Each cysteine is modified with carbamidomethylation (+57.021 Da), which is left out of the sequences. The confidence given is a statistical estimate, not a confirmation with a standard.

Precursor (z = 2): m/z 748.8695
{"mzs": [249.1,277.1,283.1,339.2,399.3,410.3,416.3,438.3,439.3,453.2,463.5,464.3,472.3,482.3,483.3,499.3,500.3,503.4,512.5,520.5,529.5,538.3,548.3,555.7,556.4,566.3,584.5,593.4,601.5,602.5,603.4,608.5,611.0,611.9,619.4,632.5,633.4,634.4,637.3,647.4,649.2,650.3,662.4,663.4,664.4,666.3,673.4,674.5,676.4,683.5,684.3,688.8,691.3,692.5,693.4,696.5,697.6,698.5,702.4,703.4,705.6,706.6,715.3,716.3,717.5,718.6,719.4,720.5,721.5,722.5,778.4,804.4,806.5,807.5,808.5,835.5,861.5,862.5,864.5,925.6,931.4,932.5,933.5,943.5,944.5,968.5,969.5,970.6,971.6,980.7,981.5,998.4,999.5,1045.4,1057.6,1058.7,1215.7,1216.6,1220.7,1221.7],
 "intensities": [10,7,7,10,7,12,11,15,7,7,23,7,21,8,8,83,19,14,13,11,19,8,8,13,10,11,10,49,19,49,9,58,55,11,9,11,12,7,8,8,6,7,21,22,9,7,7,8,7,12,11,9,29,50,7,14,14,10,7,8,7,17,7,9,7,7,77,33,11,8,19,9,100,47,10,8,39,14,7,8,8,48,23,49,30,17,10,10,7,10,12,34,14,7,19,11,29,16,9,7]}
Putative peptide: LYYNHSGYPGGLR
Posterior probability: 0.99
PTMs: none
Calculated monoisotopic mass: 1495.7208 Da
Error: +2.4 ppm
Intensity explained: 47%
Bonds covered: 8 of 12
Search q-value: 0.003
Protein: Large ribosomal subunit protein uL13 (rplM, Q5ZZN5)
Position in protein: 74-86
Species: Mesomycoplasma hyopneumoniae
Observed mass: 1495.724 Da
Residues whose order the peaks leave open: P9-R13
Fragment assignments:
249.1 → a2+
277.1 → b2+
472.3 → y9++
482.3 → y5-NH3+
499.3 → y5+
500.3 → y5+ 13C
529.5 → y10++
611.0 → y11++
662.4 → y6+
663.4 → a5+
673.4 → b5-H2O+
691.3 → b5+
692.5 → y12++
702.4 → y7-NH3+
719.4 → y7+
720.5 → y7+ 13C
778.4 → b6+
806.5 → y8+
807.5 → y8+ 13C
835.5 → b7+
925.6 → y9-H2O+
943.5 → y9+
944.5 → y9+ 13C
981.5 → b8-NH3+
998.4 → b8+
999.5 → b8+ 13C
1057.6 → y10+
1058.7 → y10+ 13C
1220.7 → y11+
1221.7 → y11+ 13C

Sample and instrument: The study covers Mesomycoplasma hyopneumoniae 232 and Mycoplasma feriruminatoris. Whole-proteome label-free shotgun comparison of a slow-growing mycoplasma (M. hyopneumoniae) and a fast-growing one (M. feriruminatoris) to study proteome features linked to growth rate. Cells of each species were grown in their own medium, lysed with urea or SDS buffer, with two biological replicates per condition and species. Sample conditions: strain: 232; material: cells; medium: Hayflick medium without glucose with 0.5% sodium pyruvate; time: 48 h growth. Digested with trypsin. Precursors were fragmented using CID; instrument: LTQ Orbitrap Velos. Expect fragment mass errors of up to 0.5 m/z.